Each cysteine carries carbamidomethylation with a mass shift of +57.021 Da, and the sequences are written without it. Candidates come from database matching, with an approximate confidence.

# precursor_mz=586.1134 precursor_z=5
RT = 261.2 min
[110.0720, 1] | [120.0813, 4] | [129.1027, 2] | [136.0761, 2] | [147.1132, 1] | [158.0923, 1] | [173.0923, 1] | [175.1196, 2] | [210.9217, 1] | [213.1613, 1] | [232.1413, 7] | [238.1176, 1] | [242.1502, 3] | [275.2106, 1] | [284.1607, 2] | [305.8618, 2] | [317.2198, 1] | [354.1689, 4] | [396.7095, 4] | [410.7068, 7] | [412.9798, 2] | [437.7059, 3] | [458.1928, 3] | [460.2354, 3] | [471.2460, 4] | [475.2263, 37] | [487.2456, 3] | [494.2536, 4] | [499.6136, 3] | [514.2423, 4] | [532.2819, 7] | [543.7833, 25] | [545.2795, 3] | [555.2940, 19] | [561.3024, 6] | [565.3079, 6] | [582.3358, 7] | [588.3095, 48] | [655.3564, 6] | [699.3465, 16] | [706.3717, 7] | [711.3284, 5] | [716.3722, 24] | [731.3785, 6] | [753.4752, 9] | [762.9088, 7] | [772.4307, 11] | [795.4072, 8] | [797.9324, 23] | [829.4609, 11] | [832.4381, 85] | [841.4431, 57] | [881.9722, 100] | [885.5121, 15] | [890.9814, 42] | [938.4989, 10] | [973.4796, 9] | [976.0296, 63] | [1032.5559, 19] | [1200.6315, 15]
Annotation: 175.1196 = y_1, 232.1413 = y_2, 475.2263 = y_5, 238.1176 = y_5++, 588.3095 = y_6, 716.3722 = y_7, 829.4609 = y_8, 354.1689 = b_6++, 410.7068 = b_7++, 460.2354 = b_8++, 1032.5559 = b_9, 797.9324 = b_15++, 532.2819 = b_15+++, 841.4431 = b_16++, 561.3024 = b_16+++, 890.9814 = b_17++, 976.0296 = b_19++, 158.0923 = y_1-NH3, 458.1928 = y_5-NH3, 699.3465 = y_7-NH3, 832.4381 = b_16-H2O++, 881.9722 = b_17-H2O++, 938.4989 = b_18-H2O++, 213.1613 = internal IV, 242.1502 = internal LQ, 110.0720 = H immonium
Ranking:
1. SRPHDNIVISPHGIASVLGM[Oxidation]LQLGADGR: very high, 99%
Calculated mass: 2925.5243 Da | Precursor mass error: +2.2 ppm | Share of listed intensity explained: 74% | Bonds covered: 14 of 27 | Protein: Glia-derived nexin (SERPINE2, P07093) | Residues: 45-72 | Species: Homo sapiens

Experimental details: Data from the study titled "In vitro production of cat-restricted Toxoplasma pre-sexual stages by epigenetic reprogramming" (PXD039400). Species listed for the study: Homo sapiens and Toxoplasma gondii RH. Enzyme used for proteolysis: trypsin. The peptides were measured on Q Exactive HF.